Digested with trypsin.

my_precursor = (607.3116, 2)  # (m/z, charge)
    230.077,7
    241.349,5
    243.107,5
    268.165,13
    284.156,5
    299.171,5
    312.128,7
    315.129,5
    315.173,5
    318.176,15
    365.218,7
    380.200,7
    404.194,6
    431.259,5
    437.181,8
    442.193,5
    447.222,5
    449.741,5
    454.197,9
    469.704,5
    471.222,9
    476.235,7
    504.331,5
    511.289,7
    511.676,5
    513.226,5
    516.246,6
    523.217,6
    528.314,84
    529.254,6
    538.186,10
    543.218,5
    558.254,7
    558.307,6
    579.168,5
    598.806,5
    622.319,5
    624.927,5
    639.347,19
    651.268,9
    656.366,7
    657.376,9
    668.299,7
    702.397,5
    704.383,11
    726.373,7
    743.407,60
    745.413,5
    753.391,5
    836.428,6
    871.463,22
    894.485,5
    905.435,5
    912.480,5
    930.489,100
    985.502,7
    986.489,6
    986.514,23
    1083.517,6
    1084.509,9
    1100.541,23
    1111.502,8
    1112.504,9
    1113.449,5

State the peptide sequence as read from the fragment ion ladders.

The 2+ precursor ion, m/z 607.3116, has neutral mass 1212.609 Da.

Starting from water plus a proton (19.018), the y series reads from the C-terminus:
y? 318.176: +299.158 = perhaps L/I + W (order unknown)
y? 431.259: +113.083 = L/I
y? 528.314: +97.055 = P
y? 656.366: +128.052 = Q
y? 743.407: +87.041 = S
y? 871.463: +128.056 = Q
y? 985.502: +114.039 = N
y? 1100.541: +115.039 = D
Interval from the last y ion to the full peptide (MH+): 113.07 = L/I

b series read N-terminus first; origin at a proton (1.007):
b? 471.222: +470.215 = unidentified residues
b? 558.254: +87.032 = S

Together the steps give LDNQSQPL<gap 299.158>, with each open stretch written as its mass. Any L could be I.

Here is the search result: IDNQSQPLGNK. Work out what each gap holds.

299.158 Da is GNK, whose residues add up to 299.159.
Peptide mass: 1212.610 Da (calculated).

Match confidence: very strong, 99%
Fragment ions: 230.077: int. DN; 243.107: int. NQ; 268.165: int. PLG; 318.176: y3; 431.259: y4; 454.197: b4-NH3; 471.222: b4; 511.289: y5-NH3; 528.314: y5; 558.254: b5; 598.806: p-NH3++; 639.347: y6-NH3; 656.366: y6; 668.299: b6-H2O; 726.373: y7-NH3; 743.407: y7; 871.463: y8; 985.502: y9; 1083.517: y10-NH3; 1100.541: y10